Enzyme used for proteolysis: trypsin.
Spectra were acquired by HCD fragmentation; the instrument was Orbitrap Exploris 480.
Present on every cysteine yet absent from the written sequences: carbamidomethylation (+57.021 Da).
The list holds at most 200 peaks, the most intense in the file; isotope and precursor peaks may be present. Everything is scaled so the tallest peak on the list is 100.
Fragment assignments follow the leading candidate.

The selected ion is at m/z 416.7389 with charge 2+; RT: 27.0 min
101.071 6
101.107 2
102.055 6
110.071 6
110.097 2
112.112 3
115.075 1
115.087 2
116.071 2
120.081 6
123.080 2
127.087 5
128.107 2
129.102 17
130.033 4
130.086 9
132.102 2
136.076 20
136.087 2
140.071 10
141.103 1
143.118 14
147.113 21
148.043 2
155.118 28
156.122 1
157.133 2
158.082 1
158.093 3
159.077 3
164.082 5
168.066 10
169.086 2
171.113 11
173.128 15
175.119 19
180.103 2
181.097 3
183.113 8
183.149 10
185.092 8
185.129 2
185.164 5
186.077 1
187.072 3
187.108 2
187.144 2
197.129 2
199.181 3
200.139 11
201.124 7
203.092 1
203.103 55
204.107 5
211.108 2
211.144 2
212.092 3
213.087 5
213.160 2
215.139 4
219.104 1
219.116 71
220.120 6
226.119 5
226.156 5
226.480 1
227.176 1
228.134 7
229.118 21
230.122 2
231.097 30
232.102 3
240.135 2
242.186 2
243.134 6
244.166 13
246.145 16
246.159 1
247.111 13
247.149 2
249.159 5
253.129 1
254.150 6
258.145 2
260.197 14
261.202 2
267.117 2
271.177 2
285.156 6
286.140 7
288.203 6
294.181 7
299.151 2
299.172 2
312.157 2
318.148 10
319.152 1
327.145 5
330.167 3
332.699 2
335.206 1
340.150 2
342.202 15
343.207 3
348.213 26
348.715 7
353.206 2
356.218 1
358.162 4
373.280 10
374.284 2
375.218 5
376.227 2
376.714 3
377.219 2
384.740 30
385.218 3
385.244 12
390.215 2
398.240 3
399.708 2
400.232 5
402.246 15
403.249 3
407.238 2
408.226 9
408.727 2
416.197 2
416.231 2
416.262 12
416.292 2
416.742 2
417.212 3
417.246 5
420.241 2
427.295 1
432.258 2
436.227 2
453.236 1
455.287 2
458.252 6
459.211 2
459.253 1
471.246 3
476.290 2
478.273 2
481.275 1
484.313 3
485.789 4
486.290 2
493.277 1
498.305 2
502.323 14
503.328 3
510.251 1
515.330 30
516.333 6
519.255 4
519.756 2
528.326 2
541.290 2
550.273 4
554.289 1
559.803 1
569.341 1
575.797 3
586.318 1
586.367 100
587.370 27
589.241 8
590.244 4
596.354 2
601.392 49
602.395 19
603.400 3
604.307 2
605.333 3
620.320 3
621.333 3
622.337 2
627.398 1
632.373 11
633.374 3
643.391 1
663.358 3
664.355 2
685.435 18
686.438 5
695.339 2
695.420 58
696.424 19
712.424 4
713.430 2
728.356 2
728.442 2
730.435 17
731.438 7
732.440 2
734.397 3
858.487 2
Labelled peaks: 175.119 = y1 +R | 288.203 = y2 +L | 402.246 = y3 +N | 515.330 = y4 +L | 586.367 = y5 +A | 685.435 = y6 +V | 247.111 = b2 +M(ox)V | 318.148 = b3 +A | 158.093 = y1-NH3 | 271.177 = y2-NH3 | 385.218 = y3-NH3 | 498.305 = y4-NH3 | 569.341 = y5-NH3 | 183.113 = b2-CH4SO | 254.150 = b3-CH4SO | 481.275 = b5-CH4SO | 219.116 = a2 | 384.740 = prec-CH4SO 2+ | 408.226 = prec-NH3 2+ | 416.742 = prec 2+ | 299.172 = int(ALN) | 398.240 = int(VALN) | 220.120 = a2 isotope | 319.152 = b3 isotope | 385.244 = prec-CH4SO 2+ isotope | 403.249 = y3 isotope | 408.727 = prec-NH3 2+ isotope | 516.333 = y4 isotope | 587.370 = y5 isotope | 686.438 = y6 isotope
Candidate peptides:
* M(ox)VALNLR	99%
Chemical formula: C35H65N11O10S
Calculated monoisotopic mass: 831.4637 Da
Mass error: -0.5 ppm
Explained intensity: 30%
Order not shown by the fragments: none
Likely interfering peptide: TEVELLK, charge 2, m/z 416.24; its peaks: 147.113 = y1 | 231.097 = b2 | 260.197 = y2 | 330.167 = b3 | 373.280 = y3 | 459.211 = b4 | 502.323 = y4 | 601.392 = y5 | 730.435 = y6